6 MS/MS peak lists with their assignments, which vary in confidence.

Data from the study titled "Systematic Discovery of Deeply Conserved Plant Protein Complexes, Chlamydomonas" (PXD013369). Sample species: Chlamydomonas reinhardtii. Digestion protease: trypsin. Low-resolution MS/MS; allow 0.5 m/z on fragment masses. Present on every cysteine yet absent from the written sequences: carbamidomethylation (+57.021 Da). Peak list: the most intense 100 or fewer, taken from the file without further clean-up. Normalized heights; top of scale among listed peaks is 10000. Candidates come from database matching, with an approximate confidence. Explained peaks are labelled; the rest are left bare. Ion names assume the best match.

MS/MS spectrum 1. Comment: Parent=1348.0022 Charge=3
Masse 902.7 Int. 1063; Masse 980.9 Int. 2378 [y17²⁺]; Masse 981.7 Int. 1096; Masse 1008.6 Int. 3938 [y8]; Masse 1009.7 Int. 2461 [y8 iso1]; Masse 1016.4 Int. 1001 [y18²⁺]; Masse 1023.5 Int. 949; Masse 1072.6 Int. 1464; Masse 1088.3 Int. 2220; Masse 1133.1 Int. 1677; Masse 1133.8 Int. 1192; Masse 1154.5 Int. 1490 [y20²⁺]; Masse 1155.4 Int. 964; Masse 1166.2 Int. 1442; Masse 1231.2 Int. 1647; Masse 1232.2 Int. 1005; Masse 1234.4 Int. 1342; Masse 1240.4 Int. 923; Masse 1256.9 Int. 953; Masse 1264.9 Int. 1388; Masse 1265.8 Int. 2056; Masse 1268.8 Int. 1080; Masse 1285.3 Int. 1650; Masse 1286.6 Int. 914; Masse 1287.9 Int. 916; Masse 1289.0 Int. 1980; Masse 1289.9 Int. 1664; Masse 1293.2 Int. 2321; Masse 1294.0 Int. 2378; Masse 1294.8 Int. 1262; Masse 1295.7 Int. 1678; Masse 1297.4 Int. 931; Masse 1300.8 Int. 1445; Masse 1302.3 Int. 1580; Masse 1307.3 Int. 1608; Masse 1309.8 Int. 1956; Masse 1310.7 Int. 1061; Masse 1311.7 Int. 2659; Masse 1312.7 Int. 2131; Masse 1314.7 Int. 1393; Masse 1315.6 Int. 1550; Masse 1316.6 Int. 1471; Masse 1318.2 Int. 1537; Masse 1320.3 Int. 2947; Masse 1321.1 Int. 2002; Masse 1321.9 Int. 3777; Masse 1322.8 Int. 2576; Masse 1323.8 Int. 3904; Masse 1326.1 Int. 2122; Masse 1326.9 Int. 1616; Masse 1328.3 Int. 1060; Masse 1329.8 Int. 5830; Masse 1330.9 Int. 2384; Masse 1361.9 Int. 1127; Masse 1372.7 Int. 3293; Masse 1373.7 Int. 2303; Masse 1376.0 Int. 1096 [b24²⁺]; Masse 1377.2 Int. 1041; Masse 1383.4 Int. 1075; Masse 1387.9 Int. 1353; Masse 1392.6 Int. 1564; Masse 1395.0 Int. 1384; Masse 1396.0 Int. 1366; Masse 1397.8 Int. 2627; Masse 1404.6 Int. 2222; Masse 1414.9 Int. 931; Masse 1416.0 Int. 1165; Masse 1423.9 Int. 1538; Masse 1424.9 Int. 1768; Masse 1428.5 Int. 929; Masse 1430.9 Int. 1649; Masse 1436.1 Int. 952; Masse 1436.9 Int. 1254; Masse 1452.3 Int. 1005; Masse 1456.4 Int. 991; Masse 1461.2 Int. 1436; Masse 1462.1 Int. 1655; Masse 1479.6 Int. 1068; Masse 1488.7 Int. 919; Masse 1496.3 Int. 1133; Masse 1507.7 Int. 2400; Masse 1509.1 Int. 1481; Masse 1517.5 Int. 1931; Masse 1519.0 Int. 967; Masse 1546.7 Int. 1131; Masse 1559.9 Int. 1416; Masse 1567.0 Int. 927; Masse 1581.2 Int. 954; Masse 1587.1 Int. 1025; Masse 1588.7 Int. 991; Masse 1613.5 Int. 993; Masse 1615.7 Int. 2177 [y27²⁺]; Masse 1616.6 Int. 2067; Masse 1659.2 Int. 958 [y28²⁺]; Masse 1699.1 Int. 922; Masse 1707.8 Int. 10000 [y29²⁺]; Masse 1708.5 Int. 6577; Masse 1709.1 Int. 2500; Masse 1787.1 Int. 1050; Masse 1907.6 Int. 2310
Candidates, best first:
* [-17.0265]-QCAQGTPSPCIFEYIYLARPDSVLNGIPVYNFQLK [weak]

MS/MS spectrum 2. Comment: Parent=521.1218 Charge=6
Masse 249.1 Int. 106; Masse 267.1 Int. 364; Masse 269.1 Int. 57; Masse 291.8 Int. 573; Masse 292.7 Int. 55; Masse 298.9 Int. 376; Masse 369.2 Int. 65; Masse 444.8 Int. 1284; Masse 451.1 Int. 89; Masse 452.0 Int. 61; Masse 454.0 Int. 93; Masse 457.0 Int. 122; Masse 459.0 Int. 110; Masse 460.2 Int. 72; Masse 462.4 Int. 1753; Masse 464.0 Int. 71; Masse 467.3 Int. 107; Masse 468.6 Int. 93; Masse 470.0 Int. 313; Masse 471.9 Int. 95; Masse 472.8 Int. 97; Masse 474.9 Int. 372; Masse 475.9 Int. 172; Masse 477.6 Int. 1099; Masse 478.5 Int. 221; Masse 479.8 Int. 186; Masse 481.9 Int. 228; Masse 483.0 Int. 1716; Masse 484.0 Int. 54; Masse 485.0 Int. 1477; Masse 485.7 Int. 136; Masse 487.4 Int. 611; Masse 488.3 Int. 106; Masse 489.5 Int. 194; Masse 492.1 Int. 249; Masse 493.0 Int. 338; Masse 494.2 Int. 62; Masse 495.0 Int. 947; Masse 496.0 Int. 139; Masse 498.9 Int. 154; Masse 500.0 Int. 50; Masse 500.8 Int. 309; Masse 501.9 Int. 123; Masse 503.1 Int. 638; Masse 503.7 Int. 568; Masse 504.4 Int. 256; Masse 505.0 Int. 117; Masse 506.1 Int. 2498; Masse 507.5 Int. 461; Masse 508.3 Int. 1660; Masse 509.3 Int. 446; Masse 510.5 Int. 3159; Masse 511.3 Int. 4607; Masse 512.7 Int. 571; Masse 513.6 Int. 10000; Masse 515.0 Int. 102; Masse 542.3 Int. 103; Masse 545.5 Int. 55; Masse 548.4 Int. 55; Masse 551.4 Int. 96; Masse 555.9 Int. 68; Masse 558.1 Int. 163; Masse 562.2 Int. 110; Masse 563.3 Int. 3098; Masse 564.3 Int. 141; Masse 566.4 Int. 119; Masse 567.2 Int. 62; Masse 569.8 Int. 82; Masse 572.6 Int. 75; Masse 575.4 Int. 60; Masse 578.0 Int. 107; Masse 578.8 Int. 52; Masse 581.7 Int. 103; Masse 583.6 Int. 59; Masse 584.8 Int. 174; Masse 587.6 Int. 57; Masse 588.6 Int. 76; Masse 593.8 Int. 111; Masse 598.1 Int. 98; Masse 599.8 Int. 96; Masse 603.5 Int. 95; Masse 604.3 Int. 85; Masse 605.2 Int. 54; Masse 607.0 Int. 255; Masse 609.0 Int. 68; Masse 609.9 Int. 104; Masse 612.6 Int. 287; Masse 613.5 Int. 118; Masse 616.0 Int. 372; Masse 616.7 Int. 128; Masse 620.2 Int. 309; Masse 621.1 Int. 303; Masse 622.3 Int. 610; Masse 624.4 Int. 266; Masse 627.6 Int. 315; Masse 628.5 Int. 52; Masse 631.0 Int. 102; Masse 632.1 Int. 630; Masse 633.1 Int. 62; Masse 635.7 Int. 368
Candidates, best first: unidentified

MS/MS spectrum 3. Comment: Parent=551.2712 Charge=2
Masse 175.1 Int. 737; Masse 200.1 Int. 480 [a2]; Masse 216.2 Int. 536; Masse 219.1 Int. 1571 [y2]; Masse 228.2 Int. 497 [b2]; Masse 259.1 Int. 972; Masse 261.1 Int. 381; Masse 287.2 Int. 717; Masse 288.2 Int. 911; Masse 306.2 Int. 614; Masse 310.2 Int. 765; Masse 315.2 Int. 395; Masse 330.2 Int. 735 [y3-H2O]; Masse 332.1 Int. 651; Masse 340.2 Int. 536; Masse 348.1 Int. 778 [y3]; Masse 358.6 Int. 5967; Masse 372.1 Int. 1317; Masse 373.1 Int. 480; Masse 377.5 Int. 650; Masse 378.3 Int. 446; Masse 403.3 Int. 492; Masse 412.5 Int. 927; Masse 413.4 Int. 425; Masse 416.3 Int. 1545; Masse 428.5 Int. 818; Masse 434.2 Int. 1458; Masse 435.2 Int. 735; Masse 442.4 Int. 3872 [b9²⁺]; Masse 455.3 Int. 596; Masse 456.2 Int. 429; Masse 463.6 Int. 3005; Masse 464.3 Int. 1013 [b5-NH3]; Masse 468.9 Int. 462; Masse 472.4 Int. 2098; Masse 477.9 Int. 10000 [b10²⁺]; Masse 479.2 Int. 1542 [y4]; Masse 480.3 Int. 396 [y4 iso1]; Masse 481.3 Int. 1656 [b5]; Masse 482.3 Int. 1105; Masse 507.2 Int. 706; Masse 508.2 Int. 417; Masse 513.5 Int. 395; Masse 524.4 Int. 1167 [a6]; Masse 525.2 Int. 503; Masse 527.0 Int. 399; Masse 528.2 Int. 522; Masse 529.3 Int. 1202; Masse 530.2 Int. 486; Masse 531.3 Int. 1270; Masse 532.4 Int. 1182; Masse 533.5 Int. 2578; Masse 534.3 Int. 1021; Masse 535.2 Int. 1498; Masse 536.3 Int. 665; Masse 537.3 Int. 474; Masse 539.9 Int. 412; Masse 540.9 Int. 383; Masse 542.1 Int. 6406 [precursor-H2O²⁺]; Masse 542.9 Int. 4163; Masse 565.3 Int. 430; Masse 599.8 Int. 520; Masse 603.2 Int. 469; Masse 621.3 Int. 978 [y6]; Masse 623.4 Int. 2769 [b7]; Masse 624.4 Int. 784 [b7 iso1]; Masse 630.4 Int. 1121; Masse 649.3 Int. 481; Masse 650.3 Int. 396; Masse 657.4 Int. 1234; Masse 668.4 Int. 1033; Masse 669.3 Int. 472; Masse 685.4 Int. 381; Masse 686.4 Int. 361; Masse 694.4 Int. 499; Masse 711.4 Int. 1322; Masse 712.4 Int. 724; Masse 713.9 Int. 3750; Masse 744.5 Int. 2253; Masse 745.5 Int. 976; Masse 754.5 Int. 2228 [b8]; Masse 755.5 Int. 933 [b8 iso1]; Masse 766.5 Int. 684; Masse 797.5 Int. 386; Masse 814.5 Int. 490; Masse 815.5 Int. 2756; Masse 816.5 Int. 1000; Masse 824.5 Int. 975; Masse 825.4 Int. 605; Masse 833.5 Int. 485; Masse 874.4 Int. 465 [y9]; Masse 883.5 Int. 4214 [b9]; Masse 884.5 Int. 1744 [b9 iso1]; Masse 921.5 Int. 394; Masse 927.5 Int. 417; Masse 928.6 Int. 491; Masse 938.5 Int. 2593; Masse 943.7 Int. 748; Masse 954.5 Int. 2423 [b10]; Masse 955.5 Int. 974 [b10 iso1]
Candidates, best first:
* ARGPVAAMEAE [moderate]

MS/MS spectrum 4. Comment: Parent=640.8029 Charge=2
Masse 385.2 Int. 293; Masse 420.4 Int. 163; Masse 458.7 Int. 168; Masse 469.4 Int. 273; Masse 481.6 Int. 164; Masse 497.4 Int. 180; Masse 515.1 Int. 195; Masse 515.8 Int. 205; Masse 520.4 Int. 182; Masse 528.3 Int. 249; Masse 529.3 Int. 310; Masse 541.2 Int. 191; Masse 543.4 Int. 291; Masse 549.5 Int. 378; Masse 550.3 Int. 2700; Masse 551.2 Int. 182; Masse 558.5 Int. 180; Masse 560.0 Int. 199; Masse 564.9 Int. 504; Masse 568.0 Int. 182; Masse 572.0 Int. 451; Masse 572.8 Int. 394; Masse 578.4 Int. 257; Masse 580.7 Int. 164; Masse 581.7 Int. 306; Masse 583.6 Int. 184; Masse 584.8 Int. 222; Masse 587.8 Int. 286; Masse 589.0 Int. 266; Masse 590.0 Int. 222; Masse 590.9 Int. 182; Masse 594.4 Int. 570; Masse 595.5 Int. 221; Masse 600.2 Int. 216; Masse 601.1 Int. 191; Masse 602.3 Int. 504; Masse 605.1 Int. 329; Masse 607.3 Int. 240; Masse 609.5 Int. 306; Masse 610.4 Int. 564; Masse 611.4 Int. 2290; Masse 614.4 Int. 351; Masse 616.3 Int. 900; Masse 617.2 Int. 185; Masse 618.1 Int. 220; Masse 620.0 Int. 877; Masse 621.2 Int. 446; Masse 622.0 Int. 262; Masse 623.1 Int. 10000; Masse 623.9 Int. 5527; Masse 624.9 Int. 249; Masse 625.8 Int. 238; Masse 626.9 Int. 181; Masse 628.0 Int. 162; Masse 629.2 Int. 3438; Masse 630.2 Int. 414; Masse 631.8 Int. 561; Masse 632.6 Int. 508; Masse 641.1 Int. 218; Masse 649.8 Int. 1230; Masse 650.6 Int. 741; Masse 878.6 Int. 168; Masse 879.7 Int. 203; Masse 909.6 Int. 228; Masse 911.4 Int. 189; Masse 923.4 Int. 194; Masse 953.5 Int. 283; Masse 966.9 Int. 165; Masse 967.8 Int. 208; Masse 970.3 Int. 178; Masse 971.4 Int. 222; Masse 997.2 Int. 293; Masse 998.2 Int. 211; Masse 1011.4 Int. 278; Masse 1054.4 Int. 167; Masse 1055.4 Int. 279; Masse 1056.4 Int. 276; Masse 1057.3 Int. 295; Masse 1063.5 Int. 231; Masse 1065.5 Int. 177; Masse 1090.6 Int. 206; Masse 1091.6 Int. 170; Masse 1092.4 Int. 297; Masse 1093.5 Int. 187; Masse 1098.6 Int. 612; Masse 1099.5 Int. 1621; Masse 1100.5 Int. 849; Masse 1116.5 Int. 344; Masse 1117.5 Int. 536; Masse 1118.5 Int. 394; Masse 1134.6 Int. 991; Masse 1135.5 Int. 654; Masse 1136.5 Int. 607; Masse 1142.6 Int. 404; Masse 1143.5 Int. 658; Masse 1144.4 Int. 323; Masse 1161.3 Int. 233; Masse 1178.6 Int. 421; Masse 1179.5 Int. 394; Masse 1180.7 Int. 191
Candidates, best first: none found

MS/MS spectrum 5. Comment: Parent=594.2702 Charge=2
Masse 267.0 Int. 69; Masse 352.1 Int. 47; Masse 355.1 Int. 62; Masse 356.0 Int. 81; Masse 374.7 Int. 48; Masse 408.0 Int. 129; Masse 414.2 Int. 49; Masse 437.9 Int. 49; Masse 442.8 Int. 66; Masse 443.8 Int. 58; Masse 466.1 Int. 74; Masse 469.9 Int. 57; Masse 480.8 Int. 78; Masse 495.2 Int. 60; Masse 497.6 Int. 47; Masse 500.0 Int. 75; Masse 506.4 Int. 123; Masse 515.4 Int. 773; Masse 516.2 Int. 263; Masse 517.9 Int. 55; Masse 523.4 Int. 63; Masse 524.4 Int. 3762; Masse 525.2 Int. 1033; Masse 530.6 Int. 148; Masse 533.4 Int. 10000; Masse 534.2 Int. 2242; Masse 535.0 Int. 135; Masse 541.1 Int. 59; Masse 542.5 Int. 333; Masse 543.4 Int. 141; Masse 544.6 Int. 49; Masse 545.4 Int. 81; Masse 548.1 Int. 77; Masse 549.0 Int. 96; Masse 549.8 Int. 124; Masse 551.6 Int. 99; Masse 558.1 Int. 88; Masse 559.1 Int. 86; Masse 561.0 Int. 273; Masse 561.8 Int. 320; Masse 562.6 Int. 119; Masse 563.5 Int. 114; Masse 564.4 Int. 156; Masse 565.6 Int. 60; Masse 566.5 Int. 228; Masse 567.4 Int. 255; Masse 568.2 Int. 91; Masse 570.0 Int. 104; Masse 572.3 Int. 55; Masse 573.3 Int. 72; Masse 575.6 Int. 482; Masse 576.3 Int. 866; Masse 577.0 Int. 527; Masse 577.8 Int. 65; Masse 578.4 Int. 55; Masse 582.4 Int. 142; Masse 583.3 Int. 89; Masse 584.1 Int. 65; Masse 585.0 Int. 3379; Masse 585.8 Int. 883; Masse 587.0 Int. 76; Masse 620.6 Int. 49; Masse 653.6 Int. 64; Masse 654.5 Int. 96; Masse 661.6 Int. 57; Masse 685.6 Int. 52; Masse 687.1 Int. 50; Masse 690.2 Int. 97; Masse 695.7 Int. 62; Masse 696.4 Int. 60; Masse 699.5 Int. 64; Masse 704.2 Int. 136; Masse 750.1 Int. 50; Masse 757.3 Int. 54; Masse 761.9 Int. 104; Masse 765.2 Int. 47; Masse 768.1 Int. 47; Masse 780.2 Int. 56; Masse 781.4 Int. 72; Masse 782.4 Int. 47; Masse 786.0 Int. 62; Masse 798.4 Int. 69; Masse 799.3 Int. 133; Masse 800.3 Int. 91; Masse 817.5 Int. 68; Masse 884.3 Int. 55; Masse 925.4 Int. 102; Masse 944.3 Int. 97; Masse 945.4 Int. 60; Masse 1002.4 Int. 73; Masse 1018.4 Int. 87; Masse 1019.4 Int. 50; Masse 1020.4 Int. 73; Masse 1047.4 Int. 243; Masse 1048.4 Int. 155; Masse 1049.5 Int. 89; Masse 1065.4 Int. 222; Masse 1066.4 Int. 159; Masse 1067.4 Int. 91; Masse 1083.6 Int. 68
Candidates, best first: unassigned

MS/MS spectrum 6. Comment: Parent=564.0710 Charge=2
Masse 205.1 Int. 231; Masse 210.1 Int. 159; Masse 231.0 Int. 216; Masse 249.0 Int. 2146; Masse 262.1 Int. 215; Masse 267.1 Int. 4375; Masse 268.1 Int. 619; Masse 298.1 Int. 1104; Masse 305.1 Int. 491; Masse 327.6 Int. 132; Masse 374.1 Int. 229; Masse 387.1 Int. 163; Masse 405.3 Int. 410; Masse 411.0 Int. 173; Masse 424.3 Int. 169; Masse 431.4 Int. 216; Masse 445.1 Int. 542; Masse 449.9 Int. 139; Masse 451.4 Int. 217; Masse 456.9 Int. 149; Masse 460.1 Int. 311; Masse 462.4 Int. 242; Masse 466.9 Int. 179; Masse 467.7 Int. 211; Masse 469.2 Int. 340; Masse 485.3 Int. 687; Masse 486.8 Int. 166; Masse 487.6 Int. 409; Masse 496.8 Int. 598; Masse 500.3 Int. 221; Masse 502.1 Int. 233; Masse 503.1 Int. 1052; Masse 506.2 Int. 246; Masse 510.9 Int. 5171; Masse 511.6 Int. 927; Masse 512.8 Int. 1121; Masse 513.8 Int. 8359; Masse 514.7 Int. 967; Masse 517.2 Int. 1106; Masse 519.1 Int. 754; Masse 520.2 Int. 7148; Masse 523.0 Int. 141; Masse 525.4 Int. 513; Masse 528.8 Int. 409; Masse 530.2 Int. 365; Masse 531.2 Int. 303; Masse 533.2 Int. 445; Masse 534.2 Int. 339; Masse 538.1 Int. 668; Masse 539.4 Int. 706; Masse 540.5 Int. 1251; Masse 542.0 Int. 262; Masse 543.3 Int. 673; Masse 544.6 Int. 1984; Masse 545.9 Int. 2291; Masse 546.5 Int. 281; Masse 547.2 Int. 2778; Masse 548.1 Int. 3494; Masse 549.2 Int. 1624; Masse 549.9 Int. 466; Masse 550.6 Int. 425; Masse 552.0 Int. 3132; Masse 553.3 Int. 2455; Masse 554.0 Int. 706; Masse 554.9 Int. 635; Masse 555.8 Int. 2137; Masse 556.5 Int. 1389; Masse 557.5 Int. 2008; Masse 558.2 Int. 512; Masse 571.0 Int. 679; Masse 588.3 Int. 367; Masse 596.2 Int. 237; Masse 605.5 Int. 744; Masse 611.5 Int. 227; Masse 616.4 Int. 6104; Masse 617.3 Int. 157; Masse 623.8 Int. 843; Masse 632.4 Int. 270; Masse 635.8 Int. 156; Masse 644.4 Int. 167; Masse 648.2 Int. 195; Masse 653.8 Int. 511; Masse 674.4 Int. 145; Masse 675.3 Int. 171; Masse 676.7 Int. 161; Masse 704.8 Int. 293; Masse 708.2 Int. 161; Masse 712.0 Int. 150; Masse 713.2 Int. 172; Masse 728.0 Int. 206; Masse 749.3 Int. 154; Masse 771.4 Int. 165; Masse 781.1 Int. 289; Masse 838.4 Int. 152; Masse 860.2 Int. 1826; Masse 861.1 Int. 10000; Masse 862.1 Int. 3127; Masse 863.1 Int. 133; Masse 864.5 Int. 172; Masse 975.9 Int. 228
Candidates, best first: unknown